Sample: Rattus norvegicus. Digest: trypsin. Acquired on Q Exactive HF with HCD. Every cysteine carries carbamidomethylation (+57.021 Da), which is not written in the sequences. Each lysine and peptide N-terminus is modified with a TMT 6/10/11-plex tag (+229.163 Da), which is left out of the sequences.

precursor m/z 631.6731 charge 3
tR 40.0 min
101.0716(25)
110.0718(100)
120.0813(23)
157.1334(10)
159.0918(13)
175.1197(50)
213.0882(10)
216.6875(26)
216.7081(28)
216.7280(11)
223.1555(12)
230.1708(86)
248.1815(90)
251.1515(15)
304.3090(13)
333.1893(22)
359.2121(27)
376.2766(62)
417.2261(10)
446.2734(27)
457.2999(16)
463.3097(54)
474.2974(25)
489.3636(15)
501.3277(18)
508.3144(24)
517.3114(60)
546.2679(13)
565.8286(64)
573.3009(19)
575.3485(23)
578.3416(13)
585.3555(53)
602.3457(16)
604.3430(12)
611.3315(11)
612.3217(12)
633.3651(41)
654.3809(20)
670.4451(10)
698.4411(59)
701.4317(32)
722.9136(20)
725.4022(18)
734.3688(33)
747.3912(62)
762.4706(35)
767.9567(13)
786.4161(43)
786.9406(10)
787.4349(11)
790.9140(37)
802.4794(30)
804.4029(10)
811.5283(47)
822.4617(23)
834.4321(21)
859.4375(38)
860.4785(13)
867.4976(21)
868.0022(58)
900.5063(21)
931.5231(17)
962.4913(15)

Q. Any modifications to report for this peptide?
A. No modification to report.

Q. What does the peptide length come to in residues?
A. It contains 16 residues.

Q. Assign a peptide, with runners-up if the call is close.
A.
1. MITGDSQETAIAIASR (prob. 99%)

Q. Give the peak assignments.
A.
- intact tag, 230.1708
- b5, 747.3912
- y5, 517.3114
- y1, 175.1197
- y7, 701.4317
- y8, 802.4794
- y4, 446.2734
- immonium Q, 101.0716
- b2, 474.2974
- b3, 575.3485
- y3, 333.1893
- b6, 834.4321
- y9, 931.5231
- b7, 962.4913

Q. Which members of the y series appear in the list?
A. y1, y3, y4, y5, y7, y8 and y9.